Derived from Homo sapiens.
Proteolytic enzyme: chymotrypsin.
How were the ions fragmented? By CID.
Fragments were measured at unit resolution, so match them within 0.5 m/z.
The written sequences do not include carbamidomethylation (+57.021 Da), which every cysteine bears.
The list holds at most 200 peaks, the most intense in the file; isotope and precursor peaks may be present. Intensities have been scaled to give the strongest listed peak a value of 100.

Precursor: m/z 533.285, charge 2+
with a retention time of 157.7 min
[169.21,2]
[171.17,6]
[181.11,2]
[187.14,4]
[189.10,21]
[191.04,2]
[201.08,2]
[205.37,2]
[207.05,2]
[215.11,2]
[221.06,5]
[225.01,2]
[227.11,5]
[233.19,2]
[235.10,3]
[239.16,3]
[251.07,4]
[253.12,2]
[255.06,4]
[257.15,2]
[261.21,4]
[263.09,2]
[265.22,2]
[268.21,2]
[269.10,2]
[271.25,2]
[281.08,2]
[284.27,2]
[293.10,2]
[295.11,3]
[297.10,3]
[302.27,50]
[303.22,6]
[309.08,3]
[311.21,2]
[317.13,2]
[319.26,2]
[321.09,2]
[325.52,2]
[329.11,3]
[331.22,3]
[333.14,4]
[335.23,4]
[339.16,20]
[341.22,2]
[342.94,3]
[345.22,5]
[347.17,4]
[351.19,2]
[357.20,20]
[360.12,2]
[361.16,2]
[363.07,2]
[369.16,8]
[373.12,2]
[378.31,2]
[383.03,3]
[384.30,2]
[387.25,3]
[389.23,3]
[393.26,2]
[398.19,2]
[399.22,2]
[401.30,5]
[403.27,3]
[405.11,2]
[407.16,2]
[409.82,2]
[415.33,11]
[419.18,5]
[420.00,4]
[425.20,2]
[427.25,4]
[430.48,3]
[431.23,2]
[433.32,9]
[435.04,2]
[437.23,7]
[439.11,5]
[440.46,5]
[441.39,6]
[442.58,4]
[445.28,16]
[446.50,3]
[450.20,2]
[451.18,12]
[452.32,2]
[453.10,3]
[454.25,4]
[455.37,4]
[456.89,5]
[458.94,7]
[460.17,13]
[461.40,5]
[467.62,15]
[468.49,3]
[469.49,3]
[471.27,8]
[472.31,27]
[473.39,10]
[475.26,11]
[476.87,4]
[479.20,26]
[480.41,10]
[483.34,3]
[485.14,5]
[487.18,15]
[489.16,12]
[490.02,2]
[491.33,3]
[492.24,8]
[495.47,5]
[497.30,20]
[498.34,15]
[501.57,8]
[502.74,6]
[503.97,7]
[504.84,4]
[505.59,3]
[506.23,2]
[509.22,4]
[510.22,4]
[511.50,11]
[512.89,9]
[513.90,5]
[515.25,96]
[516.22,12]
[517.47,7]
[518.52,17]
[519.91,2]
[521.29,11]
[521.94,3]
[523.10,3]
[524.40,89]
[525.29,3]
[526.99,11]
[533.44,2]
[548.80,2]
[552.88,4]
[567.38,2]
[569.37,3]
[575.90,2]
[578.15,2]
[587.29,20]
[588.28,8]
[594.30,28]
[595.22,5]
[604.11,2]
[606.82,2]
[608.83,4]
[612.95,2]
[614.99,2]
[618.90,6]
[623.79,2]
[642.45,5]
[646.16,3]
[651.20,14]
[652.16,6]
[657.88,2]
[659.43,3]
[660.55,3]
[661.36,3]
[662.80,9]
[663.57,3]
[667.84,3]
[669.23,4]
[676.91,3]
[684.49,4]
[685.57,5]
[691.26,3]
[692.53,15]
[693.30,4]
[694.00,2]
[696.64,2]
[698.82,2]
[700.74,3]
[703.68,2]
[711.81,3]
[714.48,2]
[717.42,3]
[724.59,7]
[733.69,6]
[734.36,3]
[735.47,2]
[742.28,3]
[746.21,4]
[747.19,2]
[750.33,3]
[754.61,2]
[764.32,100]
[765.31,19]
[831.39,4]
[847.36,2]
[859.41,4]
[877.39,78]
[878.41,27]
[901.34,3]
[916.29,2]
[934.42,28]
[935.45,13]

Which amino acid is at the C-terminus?
Leucine or isoleucine, i.e. L/I.

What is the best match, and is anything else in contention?
YAPFDGILGL [firm]

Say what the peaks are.
y2: 189.10
a2: 207.05
b2: 235.10
y3: 302.27
y4: 415.33
a4: 451.18
y5: 472.31
y5+i: 473.39
b4: 479.20
prec-18^2: 524.40
y6: 587.29
y6+i: 588.28
b5: 594.30
b5+i: 595.22
b6: 651.20
b6+i: 652.16
y7: 734.36
y7+i: 735.47
b7: 764.32
b7+i: 765.31
y8: 831.39
b8-18: 859.41
b8: 877.39
b8+i: 878.41
b9: 934.42
b9+i: 935.45

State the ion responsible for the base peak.
The peak at m/z 764.32 belongs to b7, i.e. the first 7 residues (YAPFDGI), charge 1+.

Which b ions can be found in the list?
b2, b4, b5, b6, b7, b8 and b9.

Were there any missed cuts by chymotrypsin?
3 missed: after Y1, F4 and L8.

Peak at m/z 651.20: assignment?
m/z 651.20 is due to b6, that is, the first 6 residues (YAPFDG), charge 1+.